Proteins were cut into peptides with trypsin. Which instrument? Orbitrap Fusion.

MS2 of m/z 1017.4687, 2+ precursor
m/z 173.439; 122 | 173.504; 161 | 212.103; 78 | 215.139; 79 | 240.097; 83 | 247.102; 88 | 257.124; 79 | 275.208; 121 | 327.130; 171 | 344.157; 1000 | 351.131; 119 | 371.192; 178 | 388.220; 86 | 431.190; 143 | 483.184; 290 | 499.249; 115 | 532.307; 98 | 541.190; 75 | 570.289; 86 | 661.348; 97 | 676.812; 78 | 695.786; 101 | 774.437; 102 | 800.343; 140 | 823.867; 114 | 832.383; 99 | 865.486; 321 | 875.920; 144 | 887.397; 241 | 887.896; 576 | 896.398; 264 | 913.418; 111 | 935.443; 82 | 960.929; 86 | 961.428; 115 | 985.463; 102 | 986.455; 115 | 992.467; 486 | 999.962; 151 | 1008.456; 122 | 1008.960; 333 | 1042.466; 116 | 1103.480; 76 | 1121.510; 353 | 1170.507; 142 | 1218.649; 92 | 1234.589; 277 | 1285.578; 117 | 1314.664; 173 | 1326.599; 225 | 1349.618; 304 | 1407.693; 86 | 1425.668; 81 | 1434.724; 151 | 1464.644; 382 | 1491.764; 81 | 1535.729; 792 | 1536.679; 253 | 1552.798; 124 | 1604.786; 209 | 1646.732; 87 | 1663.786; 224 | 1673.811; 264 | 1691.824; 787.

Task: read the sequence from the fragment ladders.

The precursor appears at m/z 1017.4687 with charge 2+; its neutral mass is 2032.923 Da.

We read the y series from the C-terminus, starting from water plus a proton (19.018):
y2 275.208: +256.190 = perhaps K + K
y4 532.307: +257.099 = a mass that would fit A + W, or E + Q
y5 661.348: +129.041 = E
y6 774.437: +113.089 = L/I
y7 935.443: +161.006 = C(+58.01)
y8 992.467: +57.024 = G
y9 1121.510: +129.043 = E
y10 1234.589: +113.079 = L/I
y11 1349.618: +115.029 = D
y12 1464.644: +115.026 = D
Delta mass, final y ion to intact peptide (MH+): 569.29 = a gap that this step does not resolve

Series: b; read from: N-terminus; start: a proton (1.007):
b(n) 371.192: +370.185 = a gap that this step does not resolve
b(n) 499.249: +128.057 = Q
b(n) 570.289: +71.040 = A
b(n) 800.343: +230.054 = perhaps D + D
b(n) 913.418: +113.075 = L/I
b(n) 1042.466: +129.048 = E

Partial sequence: [370.185]QADDLEGC[Carboxymethyl]LE[257.099][256.190]. Leu and Ile weigh the same, so both are written L.

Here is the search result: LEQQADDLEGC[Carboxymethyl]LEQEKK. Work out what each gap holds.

LEQ weighs 370.185, for the gap of 370.185.
QE weighs 257.101, for the gap of 257.099.
KK weighs 256.190, for the gap of 256.190.
Whole peptide: calculated 2032.926 Da, measured 2032.923.

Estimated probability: 99%
What each peak is:
a2	215.14
int QQ	257.12
y2	275.21
b3	371.19
b4	499.25
y4	532.31
b5	570.29
y5	661.35
y6	774.44
b7	800.34
y14-NH3^2+	823.87
y14^2+	832.38
y15-H2O^2+	887.40
y15-NH3^2+	887.90
y15^2+	896.40
b8	913.42
y7	935.44
y16^2+	960.93
y16^2+ M+1	961.43
y8	992.47
precursor-H2O^2+	1008.46
precursor-NH3^2+	1008.96
b9	1042.47
y9	1121.51
y10	1234.59
y11	1349.62
y12	1464.64
y14-NH3	1646.73